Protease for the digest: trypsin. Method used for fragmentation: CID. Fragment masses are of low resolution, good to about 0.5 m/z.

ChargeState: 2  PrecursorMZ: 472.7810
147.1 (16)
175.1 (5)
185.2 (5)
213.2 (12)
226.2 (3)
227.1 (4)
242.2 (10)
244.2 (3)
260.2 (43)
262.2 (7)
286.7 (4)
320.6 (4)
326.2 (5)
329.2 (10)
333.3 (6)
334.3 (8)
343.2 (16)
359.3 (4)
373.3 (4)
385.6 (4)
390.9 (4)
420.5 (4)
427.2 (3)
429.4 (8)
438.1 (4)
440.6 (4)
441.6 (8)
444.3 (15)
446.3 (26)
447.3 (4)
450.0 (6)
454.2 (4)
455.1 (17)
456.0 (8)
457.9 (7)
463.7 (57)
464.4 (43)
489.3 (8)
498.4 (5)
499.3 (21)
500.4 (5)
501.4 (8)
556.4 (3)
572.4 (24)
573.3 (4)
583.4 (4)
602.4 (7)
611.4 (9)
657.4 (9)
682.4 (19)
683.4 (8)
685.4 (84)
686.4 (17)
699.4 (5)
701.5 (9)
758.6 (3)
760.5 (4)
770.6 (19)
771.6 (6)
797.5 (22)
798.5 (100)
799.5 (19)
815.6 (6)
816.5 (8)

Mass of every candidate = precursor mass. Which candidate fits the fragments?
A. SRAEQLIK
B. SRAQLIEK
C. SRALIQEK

The answer is A.

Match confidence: 99%
Explained peaks: 798.5 b7, 685.4 b6, 463.7 precursor-H2O++, 260.2 y2, 572.4 b5, 799.5 b7 iso1, 686.4 b6 iso1, 147.1 y1, 444.3 b4, 242.2 y2-H2O, 701.5 y6, 657.4 a6, 429.4 y7++, 501.4 y4, 373.3 y3, 573.3 b5 iso1, 227.1 b2-NH3, 427.2 b4-NH3, 226.2 b2-H2O, 244.2 b2